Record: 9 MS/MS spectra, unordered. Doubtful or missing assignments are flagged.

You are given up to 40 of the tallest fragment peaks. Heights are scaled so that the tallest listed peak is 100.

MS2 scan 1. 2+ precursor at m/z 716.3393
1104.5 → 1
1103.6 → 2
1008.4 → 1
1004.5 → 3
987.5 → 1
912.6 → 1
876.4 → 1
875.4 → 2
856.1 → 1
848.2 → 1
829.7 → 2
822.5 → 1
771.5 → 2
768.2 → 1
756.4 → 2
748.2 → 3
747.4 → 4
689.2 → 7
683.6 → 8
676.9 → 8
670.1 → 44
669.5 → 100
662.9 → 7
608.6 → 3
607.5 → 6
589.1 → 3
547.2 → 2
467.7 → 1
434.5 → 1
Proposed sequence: AEQVEKAEEENR, probability 90%
Matched intensity: 8%
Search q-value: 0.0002
Species: Mus musculus
Fragment ions: 547.2 y4+; 607.5 y10-H2O++; 747.4 y6+; 756.4 b7+; 1004.5 y8+

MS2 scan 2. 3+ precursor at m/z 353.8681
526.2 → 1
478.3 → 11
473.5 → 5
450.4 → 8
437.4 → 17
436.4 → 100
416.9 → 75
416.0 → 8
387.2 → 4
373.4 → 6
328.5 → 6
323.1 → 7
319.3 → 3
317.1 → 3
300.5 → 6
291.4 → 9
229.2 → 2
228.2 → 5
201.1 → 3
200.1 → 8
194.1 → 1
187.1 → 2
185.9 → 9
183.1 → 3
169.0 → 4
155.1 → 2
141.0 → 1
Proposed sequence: NLSLNTNKR, probability 95%
Matched intensity: 32%
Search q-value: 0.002
Fragment ions: 200.1 a2+; 228.2 b2+; 373.4 y6++; 416.9 y7++; 473.5 y8++

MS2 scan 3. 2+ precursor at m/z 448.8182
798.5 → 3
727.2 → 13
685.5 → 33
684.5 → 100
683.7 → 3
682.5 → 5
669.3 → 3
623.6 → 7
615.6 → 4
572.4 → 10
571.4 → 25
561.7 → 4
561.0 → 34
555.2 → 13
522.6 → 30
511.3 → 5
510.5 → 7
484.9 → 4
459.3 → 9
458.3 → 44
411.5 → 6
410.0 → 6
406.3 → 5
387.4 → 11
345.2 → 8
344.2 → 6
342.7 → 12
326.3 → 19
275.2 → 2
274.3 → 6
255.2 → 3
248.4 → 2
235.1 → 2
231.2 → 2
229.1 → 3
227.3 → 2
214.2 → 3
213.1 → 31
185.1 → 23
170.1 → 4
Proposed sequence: VILLALVR, probability 99%
Matched intensity: 67%
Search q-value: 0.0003
Species: Mus musculus
Fragment ions: 185.1 a2+; 213.1 b2+; 274.3 y2+; 326.3 b3+; 342.7 y6++; 387.4 y3+; 411.5 a4+; 458.3 y4+; 459.3 y4+ 13C; 510.5 b5+; 571.4 y5+; 572.4 y5+ 13C; 623.6 b6+; 684.5 y6+; 685.5 y6+ 13C

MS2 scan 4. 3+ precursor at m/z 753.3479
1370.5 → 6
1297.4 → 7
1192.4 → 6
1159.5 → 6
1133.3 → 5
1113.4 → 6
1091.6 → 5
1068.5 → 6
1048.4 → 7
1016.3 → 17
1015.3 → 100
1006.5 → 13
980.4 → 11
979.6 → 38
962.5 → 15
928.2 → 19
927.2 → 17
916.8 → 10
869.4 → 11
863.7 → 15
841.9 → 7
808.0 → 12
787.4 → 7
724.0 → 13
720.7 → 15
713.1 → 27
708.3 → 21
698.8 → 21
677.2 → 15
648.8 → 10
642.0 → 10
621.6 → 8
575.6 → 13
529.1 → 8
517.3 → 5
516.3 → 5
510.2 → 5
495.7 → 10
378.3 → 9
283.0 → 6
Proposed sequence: TQASQQHSASSQEDEQKSPGK, probability 90%
Matched intensity: 31%
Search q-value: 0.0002
Species: Mus musculus
Fragment ions: 621.6 b12++; 808.0 y15++ or b15++; 979.6 y18++ or b18++; 1015.3 y19++; 1113.4 b11+; 1370.5 b13+

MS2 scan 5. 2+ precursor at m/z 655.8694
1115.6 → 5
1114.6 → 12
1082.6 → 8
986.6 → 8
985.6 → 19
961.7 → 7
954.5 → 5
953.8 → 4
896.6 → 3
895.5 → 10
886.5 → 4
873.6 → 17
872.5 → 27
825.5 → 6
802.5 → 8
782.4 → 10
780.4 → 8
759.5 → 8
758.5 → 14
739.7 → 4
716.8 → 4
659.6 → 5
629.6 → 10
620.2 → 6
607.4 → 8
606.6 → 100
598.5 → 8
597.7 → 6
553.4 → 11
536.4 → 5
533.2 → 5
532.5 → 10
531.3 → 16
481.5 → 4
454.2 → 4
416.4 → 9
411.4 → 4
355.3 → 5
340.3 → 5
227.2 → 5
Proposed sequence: PEVQVTTLAPQK, probability 80% or anything else, probability 20%
Fragment ions: 227.2 b2+; 355.3 y3-NH3+; 454.2 b4+; 536.4 b5-NH3+; 553.4 b5+; 758.5 y7+; 759.5 y7+ 13C; 985.6 y9+; 986.6 y9+ 13C

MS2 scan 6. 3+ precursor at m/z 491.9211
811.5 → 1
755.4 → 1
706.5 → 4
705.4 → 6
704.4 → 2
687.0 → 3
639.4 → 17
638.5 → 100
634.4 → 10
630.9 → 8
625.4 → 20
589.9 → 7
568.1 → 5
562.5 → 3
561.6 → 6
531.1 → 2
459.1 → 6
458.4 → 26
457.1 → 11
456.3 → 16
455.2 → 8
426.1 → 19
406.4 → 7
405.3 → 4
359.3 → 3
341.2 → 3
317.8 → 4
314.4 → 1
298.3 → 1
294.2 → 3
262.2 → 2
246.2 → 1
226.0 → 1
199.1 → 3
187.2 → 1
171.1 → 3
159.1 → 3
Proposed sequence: TPPTEWKPYAQR, probability 90%
Matched intensity: 55%
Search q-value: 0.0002
Species: Mus musculus
Fragment ions: 159.1 W immonium; 171.1 a2+; 199.1 b2+; 317.8 y5++; 426.1 y10+++; 458.4 y11+++; 589.9 y9++; 634.4 y5+; 638.5 y10++; 687.0 y11++

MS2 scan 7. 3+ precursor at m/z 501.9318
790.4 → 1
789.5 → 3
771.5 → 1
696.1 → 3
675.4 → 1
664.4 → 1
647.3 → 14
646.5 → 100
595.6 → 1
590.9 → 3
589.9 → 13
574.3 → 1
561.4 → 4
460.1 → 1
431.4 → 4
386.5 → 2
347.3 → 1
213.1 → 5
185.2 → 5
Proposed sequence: LINGYPSVVNADNK, probability 60% or anything else, probability 40%
Fragment ions: 696.1 y13++

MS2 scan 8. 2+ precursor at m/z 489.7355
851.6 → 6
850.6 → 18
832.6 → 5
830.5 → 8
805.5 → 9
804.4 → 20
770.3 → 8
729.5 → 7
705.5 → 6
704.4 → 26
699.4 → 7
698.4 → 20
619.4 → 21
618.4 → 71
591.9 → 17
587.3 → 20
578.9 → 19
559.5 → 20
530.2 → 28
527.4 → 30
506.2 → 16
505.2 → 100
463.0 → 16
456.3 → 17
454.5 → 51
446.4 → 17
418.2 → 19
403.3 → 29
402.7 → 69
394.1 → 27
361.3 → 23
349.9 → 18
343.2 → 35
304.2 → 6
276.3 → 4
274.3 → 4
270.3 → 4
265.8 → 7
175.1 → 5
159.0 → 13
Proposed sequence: SSWLSNER, probability 99%
Matched intensity: 51%
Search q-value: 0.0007
Fragment ions: 159.0 W immonium; 304.2 y2+; 343.2 b3-H2O+; 361.3 b3+; 402.7 y6++; 418.2 y3+; 446.4 y7++ or a4+; 456.3 b4-H2O+; 505.2 y4+; 506.2 y4+ 13C; 618.4 y5+; 619.4 y5+ 13C; 804.4 y6+; 805.5 y6+ 13C

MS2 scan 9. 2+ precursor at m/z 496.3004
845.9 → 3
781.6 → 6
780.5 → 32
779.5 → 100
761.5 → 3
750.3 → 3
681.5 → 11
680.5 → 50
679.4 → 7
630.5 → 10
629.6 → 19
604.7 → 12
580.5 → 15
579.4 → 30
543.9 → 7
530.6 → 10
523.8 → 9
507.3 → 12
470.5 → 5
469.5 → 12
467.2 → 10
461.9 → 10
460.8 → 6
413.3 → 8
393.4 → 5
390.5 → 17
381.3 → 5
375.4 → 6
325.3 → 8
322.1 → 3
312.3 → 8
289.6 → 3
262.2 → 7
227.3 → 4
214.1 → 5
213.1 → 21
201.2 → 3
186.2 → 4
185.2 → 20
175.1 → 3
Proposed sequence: IVLSSVAFR, probability 45% or ILVSSVAFR, probability 25% or anything else, probability 30%
Fragment ions for the leading candidate: 175.1 y1+; 185.2 a2+; 213.1 b2+; 322.1 y2+; 390.5 y7++; 393.4 y3+; 413.3 b4+; 579.4 y5+; 580.5 y5+ 13C; 761.5 y7-H2O+; 779.5 y7+; 780.5 y7+ 13C

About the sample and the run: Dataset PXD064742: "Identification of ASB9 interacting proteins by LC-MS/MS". The sample was prepared from Mus musculus. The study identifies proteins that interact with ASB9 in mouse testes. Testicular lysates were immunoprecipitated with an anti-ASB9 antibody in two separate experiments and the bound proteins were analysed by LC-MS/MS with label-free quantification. Enzyme: trypsin. Measured on LTQ Orbitrap Velos. Fragments were measured at unit resolution, so match them within 0.5 m/z.